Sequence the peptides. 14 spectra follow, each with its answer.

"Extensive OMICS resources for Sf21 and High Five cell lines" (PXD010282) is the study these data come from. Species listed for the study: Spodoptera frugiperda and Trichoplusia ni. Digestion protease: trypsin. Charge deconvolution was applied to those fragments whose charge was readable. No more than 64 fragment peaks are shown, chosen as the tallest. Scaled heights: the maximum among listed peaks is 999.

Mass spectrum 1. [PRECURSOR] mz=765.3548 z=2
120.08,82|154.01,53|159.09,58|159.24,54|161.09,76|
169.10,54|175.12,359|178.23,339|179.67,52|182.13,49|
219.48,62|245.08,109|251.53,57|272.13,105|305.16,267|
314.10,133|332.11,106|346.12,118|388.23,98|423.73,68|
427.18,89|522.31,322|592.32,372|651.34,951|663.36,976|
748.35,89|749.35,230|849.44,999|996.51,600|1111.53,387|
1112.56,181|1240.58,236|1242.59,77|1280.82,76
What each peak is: y1 +R 175.12; y3 +VN 388.23; y5 +GF 592.32; y6 +A 663.36; y7 +W 849.44; y8 +F 996.51; y9 +D 1111.53; y10 +E 1240.58; b3-H2O 272.13; a2 161.09; int(ED) 245.08; int(TED) 346.12; F immonium 120.08; W immonium 159.09
Putative IDs:
* TSTEDFWAGFVNR	0.99
Elemental formula: C69H96N18O22
Mass error: +0.3 ppm
Protein match: Ribosomal protein S6 kinase (LOC113497899, A0A7E5VZH6)
Stretches of unproven order: T1-T3, G9-F10, V11-N12

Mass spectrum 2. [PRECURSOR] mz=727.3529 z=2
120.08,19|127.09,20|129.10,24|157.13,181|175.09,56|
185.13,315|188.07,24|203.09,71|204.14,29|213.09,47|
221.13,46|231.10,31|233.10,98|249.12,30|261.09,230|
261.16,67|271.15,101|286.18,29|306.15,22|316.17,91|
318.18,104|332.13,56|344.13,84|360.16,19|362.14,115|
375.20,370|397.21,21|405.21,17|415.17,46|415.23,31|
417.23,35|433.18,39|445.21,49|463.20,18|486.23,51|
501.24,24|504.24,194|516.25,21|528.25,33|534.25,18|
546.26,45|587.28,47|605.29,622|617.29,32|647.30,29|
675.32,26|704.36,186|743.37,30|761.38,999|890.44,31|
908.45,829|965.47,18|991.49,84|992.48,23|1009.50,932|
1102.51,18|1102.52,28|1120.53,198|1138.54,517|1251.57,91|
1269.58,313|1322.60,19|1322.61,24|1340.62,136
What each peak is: y2 +GK 204.14; y3 +G 261.16; y4 +G 318.18; y5 +G 375.20; y6 +E 504.24; y7 +T 605.29; y8 +V 704.36; y9 +G 761.38; y10 +F 908.45; y11 +T 1009.50; y12 +E 1138.54; y13 +M 1269.58; y14 +A 1340.62; b2 +LA 185.13; b3 +M 316.17; b4 +E 445.21; b5 +T 546.26; y1-H2O 129.10; y6-H2O 486.23; y7-H2O 587.28; y9-H2O 743.37; y10-H2O 890.44; y11-H2O 991.49; y11-NH3 992.48; y12-H2O 1120.53; y13-H2O 1251.57; y14-H2O 1322.60; b5-H2O 528.25; b6-H2O 675.32; a2 157.13; int(AM-CO) 175.09; int(AM) 203.09; int(ET-H2O) 213.09; int(TF-CO) 221.13; int(ET) 231.10; int(ME-CO) 233.10; int(TF) 249.12; int(ME) 261.09; int(TFG) 306.15; int(AME) 332.13; int(MET-H2O) 344.13; int(MET) 362.14; int(TFGV) 405.21; int(AMET) 433.18; F immonium 120.08
Putative IDs:
* LAMETFGVTEGGGGK	0.99
Elemental formula: C62H100N16O22S
Mass error: -0.4 ppm
Protein match: Eukaryotic translation initiation factor 3 subunit J (LOC113505388, A0A7E5WTG1)
Stretches of unproven order: G14-K15

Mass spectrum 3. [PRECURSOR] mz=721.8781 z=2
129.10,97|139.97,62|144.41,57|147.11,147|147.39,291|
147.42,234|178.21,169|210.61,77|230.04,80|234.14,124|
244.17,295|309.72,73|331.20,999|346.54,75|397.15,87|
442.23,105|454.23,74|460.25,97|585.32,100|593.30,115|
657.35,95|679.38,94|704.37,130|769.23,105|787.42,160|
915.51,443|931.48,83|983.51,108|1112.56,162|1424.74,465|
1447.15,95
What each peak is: y1 +K 147.11; y2 +S 234.14; y3 +P 331.20; y4 +E 460.25; y7 +VEV 787.42; y8 +K 915.51; y12++ 657.35; b9 983.51; b10 +E 1112.56; y1-H2O 129.10; y4-H2O 442.23; b4-H2O 397.15
Putative IDs:
* EGNNIKVEVEPSK	0.99
Elemental formula: C61H103N17O23
Mass error: +0.3 ppm
Protein match: Dihydrolipoyl dehydrogenase (LOC113502406, A0A7E5WGD2)
Stretches of unproven order: G2-I5, V7-V9

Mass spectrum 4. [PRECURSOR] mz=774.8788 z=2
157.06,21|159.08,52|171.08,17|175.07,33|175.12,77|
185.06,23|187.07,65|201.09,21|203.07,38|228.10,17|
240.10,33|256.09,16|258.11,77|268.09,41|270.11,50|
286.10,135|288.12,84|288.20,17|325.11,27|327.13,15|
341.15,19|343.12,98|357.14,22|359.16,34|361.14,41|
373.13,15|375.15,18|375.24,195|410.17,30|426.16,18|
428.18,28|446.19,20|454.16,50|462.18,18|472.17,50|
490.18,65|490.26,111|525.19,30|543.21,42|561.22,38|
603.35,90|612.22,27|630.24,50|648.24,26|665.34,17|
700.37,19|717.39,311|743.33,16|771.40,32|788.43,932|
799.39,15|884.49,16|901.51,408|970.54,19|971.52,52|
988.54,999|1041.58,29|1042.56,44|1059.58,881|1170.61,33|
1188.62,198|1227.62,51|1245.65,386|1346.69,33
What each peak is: y1 +R 175.12; y2 +L 288.20; y3 +S 375.24; y4 +D 490.26; y5 +L 603.35; y6 +N 717.39; y7 +A 788.43; y8 +I 901.51; y9 +S 988.54; y10 +A 1059.58; y11 +E 1188.62; y12 +G 1245.65; y13 +T 1346.69; b2 +DS 203.07; b4 +TG 361.14; b5 +E 490.18; b6 +A 561.22; b7 +S 648.24; y6-NH3 700.37; y7-NH3 771.40; y8-NH3 884.49; y9-H2O 970.54; y9-NH3 971.52; y10-H2O 1041.58; y10-NH3 1042.56; y11-H2O 1170.61; y12-H2O 1227.62; y13-NH3++ 665.34; b2-H2O 185.06; b3-H2O 286.10; b4-H2O 343.12; b5-H2O 472.17; b6-H2O 543.21; b7-H2O 630.24; b8-H2O 743.33; a2 175.07; a5 462.18; int(TG) 159.08; int(GE) 187.07; int(EA) 201.09; int(GEA-H2O) 240.10; int(GEA) 258.11; int(TGE-H2O) 270.11; int(TGE) 288.12; int(TGEA) 359.16; int(STGE) 375.15
Putative IDs:
* DSTGEASIANLDSLR	0.99
Elemental formula: C62H105N19O27
Mass error: +0.2 ppm
Protein match: Succinate dehydrogenase [ubiquinone] flavoprotein subunit, mitochondrial (LOC113493067, A0A7E5VEH7)
Stretches of unproven order: D1-S2

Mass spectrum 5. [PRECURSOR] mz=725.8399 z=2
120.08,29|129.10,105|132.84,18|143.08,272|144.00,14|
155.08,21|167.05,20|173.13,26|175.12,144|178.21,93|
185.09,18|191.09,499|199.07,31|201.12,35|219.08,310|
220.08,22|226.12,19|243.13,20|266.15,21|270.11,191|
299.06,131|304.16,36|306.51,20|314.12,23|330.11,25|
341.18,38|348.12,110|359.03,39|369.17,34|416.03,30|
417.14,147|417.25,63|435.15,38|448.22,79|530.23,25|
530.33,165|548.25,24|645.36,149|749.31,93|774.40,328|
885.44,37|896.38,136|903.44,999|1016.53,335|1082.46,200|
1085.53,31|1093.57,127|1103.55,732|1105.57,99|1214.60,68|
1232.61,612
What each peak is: y1 +R 175.12; y2 +E 304.16; y3 +L 417.25; y4 +L 530.33; y5 +D 645.36; y6 +E 774.40; y7 +E 903.44; y8 +I 1016.53; y9 +S 1103.55; y10 +E 1232.61; b2 +SM 219.08; b3 +E 348.12; b4 +S 435.15; y7-H2O 885.44; y10-H2O 1214.60; b3-H2O 330.11; b4-H2O 417.14; a2 191.09; int(SI-CO) 173.13; int(SI) 201.12; int(IE) 243.13; b2 13C 220.08
Putative IDs:
* SMESIEEDLLER	0.99
Elemental formula: C59H99N15O25S
Mass error: -0.3 ppm
Protein match: Thymidylate kinase (LOC113492125, A0A7E5VAC6)
Stretches of unproven order: S1-M2

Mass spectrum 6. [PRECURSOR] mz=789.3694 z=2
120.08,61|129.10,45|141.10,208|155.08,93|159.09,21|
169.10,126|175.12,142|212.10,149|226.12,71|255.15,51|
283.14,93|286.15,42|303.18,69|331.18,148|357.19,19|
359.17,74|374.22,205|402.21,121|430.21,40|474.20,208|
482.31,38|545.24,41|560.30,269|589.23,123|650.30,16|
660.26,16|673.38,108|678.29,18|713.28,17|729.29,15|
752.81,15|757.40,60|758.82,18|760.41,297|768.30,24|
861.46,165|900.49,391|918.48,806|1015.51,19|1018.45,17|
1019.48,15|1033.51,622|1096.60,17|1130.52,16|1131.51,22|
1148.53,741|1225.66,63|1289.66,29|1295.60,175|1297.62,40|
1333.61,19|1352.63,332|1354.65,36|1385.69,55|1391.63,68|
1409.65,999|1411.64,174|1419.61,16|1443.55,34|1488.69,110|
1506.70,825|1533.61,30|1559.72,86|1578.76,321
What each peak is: y1 +R 175.12; y2 +Q 303.18; y3 +A 374.22; y4 +W 560.30; y5 +L 673.38; y6 +S 760.41; y7 +T 861.46; y8 +G 918.48; y9 +D 1033.51; y10 +D 1148.53; y11 +F 1295.60; y12 +G 1352.63; y13 +G 1409.65; y14 +P 1506.70; b2 +AP 169.10; b3 +G 226.12; b4 +G 283.14; b5 +F 430.21; b6 +D 545.24; b7 +D 660.26; b11 1018.45; y2-NH3 286.15; y3-NH3 357.19; y9-H2O 1015.51; y10-H2O 1130.52; y10-NH3 1131.51; y13-H2O 1391.63; y14-H2O 1488.69; a2 141.10; a4 255.15; a5 402.21; int(PG) 155.08; int(PGG) 212.10; int(PGGF) 359.17; int(PGGFD) 474.20; int(PGGFDD) 589.23; F immonium 120.08; W immonium 159.09
Putative IDs:
* APGGFDDGTSLWAQR	0.99
Elemental formula: C69H100N20O23
Mass error: -1.8 ppm
Stretches of unproven order: none

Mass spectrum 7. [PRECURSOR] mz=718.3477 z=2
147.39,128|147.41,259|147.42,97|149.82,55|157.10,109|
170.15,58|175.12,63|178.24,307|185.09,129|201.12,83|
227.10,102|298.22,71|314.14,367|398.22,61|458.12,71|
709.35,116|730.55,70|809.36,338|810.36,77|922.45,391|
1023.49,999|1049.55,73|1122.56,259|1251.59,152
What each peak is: y1 +R 175.12; y6 809.36; y7 +L 922.45; y8 +T 1023.49; y9 +V 1122.56; y10 +E 1251.59; b2 +SP 185.09; b3 +E 314.14; a2 157.10; p-H2O++ 709.35; int(VT) 201.12; int(PE) 227.10
Putative IDs:
* SPEVTLTC(cam)EPFR	0.99
Elemental formula: C62H98N16O21S
Mass error: -0.3 ppm
Protein match: uS12 prolyl 3-hydroxylase (LOC113500247, A0A7E5W7Z7)
Stretches of unproven order: S1-P2, T7-F11

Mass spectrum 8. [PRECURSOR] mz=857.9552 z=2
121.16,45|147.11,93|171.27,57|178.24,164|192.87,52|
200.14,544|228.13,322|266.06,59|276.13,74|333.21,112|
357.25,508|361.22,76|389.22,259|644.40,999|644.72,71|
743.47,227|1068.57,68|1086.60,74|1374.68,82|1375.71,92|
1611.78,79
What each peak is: y1 +K 147.11; y3 +SV 333.21; y6 +PTI 644.40; y7 +V 743.47; y12 1374.68; b2 +NI 228.13; a2 200.14
Putative IDs:
* NILC(cam)EENVVPTISVK	0.90
Elemental formula: C74H127N19O25S
Mass error: -0.7 ppm
Protein match: Uncharacterized protein LOC113504100 isoform X1 (LOC113504100, A0A7E5WPC8)
Stretches of unproven order: N1-I2, C4-V8, P10-I12, S13-V14

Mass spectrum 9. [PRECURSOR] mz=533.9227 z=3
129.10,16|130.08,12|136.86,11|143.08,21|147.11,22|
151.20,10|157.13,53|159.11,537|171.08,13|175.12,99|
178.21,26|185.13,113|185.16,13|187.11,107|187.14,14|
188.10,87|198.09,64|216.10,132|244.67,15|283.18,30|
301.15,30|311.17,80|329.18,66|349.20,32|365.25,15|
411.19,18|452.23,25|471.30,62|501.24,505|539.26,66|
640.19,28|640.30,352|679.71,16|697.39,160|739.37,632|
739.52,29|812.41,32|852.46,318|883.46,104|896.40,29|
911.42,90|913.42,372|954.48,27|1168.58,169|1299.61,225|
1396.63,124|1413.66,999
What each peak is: y1 +R 175.12; y4 +PND 501.24; y8 911.42; y10 +TR 1168.58; y11 +M 1299.61; y12 +N 1413.66; b2 +SV 187.11; b3 +N 301.15; b8 883.46; y12-NH3 1396.63; a2 159.11; int(PPTD) 411.19
Putative IDs:
* SVNMTRPPTDPNDR	0.99
Elemental formula: C64H106N22O24S
Mass error: -0.5 ppm
Protein match: RNA-binding protein 7 (LOC113497765, A0A7E5VY63)
Stretches of unproven order: S1-V2, T5-R6, T9-D10, P11-D13

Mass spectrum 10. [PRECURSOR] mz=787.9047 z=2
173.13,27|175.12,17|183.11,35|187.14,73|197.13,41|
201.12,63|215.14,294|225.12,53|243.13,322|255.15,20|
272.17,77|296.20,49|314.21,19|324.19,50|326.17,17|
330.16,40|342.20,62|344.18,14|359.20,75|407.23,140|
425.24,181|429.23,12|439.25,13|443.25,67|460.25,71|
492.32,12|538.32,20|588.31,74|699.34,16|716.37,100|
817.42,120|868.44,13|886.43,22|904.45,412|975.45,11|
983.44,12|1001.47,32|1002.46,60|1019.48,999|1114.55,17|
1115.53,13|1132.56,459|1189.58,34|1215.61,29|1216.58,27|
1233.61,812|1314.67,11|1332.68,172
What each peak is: y1 +R 175.12; y2 +P 272.17; y3 +S 359.20; y4 +T 460.25; y5 +Q 588.31; y6 +Q 716.37; y7 +T 817.42; y8 +S 904.45; y9 +D 1019.48; y10 +I 1132.56; y11 +T 1233.61; y12 +V 1332.68; b2 +EL 243.13; b3 +V 342.20; b4 +T 443.25; y2-NH3 255.15; y6-NH3 699.34; y8-H2O 886.43; y9-H2O 1001.47; y9-NH3 1002.46; y10-H2O 1114.55; y10-NH3 1115.53; y11-H2O 1215.61; y11-NH3 1216.58; y12-H2O 1314.67; b2-H2O 225.12; b3-H2O 324.19; b4-H2O 425.24; b5-H2O 538.32; a2 215.14; a3 314.21; int(VT-CO) 173.13; int(VT-H2O) 183.11; int(VT) 201.12; int(TID) 330.16; int(VTID) 429.23
Putative IDs:
* ELVTIDSTQQTSPR	0.99
Elemental formula: C65H111N19O26
Mass error: +0.1 ppm
Protein match: Nesprin-1-like isoform X1 (LOC113497210, A0A7E5VVT2)
Stretches of unproven order: E1-L2

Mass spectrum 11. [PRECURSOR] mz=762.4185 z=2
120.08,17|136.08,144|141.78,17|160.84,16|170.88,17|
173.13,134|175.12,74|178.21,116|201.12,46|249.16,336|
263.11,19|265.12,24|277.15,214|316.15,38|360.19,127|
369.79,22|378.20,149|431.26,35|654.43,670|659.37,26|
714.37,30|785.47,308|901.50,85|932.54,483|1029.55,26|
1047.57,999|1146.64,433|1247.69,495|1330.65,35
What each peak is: y1 +R 175.12; y6 654.43; y7 +M 785.47; y8 +F 932.54; y9 +D 1047.57; y10 +V 1146.64; y11 +T 1247.69; b2 +LY 277.15; b3 +T 378.20; y9-H2O 1029.55; b3-H2O 360.19; a2 249.16; int(TV-CO) 173.13; int(TV) 201.12; int(YT) 265.12; int(TVD) 316.15; F immonium 120.08; Y immonium 136.08
Putative IDs:
* LYTVDFMPVVLAR	0.99
Elemental formula: C72H114N16O18S
Mass error: +0.4 ppm
Protein match: Ubiquinone biosynthesis monooxygenase COQ6, mitochondrial (LOC113499099, A0A7E5W401)
Stretches of unproven order: L1-Y2, P8-A12

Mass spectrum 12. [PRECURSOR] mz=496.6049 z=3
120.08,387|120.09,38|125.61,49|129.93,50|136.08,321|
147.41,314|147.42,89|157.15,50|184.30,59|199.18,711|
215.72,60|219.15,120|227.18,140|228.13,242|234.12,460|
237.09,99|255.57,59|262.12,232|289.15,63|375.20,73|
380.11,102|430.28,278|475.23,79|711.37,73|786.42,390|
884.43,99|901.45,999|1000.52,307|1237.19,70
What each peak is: y7 786.42; y8 +D 901.45; y9 +V 1000.52; b2 +IL 227.18; y8-NH3 884.43; a2 199.18; int(LN) 228.13; int(NF-CO) 234.12; int(NF) 262.12; int(LNF) 375.20; F immonium 120.08
Putative IDs:
* ILNFVDFGNHIAK	0.90
Elemental formula: C70H106N18O18
Mass error: -0.3 ppm
Protein match: Protein SMG5 (LOC113503368, A0A7E5WL39)
Stretches of unproven order: N3-F4, F7-K13

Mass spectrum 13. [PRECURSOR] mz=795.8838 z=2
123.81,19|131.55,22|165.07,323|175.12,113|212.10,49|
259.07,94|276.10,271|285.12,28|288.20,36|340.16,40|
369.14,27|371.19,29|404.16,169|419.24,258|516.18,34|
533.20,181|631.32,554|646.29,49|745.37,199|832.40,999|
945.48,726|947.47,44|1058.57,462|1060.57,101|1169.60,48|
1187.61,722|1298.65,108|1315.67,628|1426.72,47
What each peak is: y1 +R 175.12; y2 +L 288.20; y3 +M 419.24; y5 +PD 631.32; y6 +N 745.37; y7 +S 832.40; y8 +L 945.48; y9 +L 1058.57; y10 +E 1187.61; y11 +Q 1315.67; b2 +M(ox)Q 276.10; b3 +Q 404.16; b4 +E 533.20; b5 +L 646.29; y10-H2O 1169.60; y11-NH3 1298.65; y12-NH3 1426.72; b2-CH4SO 212.10; b2-NH3 259.07; b3-CH4SO 340.16; b4-NH3 516.18; int(QEL) 371.19
Putative IDs:
* M(ox)QQELLSNPDMLR	0.99
Elemental formula: C65H111N19O23S2
Mass error: -0.7 ppm
Stretches of unproven order: M1-Q2, P9-D10

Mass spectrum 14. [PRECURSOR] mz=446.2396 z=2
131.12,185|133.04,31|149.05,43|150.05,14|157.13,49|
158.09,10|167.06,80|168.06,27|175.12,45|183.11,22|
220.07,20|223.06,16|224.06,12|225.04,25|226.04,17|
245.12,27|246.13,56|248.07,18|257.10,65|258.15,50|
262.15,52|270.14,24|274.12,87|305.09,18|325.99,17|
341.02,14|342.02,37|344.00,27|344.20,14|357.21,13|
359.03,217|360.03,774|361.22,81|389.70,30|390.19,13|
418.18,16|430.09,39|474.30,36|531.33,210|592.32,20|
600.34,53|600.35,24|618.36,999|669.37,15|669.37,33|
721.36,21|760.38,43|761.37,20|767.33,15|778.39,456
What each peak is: y1 +R 175.12; y2 +S 262.15; y3 +V 361.22; y4 +L 474.30; y5 +G 531.33; y6 +S 618.36; y7 +C(cam) 778.39; y7++ 389.70; b2 +LC(cam) 274.12; b4 +SG 418.18; y1-NH3 158.09; y2-NH3 245.12; y3-NH3 344.20; y6-H2O 600.35; y7-H2O 760.38; y7-NH3 761.37; a2 246.13; int(C(cam)S-CO) 220.07; int(C(cam)S) 248.07; int(SGL) 258.15; int(C(cam)SG) 305.09; int(SGLV) 357.21; C(cam) immonium 133.04
Putative IDs:
* LC(cam)SGLVSR	0.99
Elemental formula: C36H66N12O12S
Mass error: +0.3 ppm
Protein match: Serine hydroxymethyltransferase (LOC113491873, A0A7E5V9B9)
Stretches of unproven order: none